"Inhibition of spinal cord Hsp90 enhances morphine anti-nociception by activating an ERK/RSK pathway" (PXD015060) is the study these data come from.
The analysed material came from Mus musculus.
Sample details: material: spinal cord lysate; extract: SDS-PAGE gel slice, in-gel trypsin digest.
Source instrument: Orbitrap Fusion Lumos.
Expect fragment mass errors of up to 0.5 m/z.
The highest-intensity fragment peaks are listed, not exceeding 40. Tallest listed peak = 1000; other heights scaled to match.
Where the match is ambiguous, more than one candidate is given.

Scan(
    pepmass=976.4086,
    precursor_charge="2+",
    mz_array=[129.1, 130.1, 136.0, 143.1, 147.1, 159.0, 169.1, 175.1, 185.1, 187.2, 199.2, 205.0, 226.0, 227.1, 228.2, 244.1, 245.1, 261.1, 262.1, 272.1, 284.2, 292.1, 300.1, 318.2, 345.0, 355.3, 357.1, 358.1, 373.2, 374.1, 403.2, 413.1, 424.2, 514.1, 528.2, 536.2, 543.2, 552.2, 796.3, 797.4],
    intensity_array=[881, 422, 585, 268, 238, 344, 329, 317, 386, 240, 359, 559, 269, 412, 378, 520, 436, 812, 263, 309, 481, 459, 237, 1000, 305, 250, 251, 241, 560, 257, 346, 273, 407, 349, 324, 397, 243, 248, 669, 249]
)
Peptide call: no reliable match
Precursor neutral mass: 1950.803 Da